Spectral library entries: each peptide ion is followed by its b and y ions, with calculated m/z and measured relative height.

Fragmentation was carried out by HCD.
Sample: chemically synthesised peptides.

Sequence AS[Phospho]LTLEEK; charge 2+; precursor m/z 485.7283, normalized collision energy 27
147.113 19 (y1)
239.043 10 (b2)
276.155 33 (y2)
310.169 7 (y5++)
405.198 19 (y3)
518.282 43 (y4)
619.330 100 (y5)
732.414 22 (y6)
899.412 7 (y7)

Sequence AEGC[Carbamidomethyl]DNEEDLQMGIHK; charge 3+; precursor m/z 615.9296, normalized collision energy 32
147.113 69 (y1)
201.087 100 (b2)
258.108 18 (b3)
284.172 58 (y2)
397.256 6 (y3)
413.734 7 (y7++)
454.277 49 (y4)
585.318 79 (y5)
600.290 10 (y10++)
647.209 7 (b6)
657.311 16 (y11++)
713.376 39 (y6)
714.825 24 (y12++)
823.351 54 (y14++)
826.460 34 (y7)
941.487 36 (y8)
1020.321 17 (b9)
1070.530 23 (y9)
1199.573 13 (y10)
1313.615 8 (y11)

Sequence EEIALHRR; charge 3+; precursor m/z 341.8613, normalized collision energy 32
175.119 34 (y1)
234.643 25 (y3++)
291.185 30 (y4++)
326.704 100 (y5++)
331.220 4 (y2)
383.246 45 (y6++)
447.767 8 (y7++)
468.279 5 (y3)
581.363 3 (y4)
652.400 2 (y5)

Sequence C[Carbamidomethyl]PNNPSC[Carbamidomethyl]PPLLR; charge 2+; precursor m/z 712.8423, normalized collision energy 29
175.119 18 (y1)
258.091 10 (b2)
288.203 9 (y2)
372.134 15 (b3)
470.258 4 (y8++)
486.177 23 (b4)
498.340 5 (y4)
595.393 59 (y5)
632.827 15 (y11++)
755.423 12 (y6)
830.292 3 (b7)
842.455 10 (y7)
939.508 100 (y8)
1053.551 15 (y9)
1167.594 12 (y10)

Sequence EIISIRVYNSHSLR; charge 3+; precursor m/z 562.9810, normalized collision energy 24
243.134 18 (b2)
375.235 3 (y3)
512.294 3 (y4)
566.305 10 (y9++)
599.326 3 (y5)
622.847 8 (y10++)
666.363 54 (y11++)
713.369 5 (y6)
722.905 100 (y12++)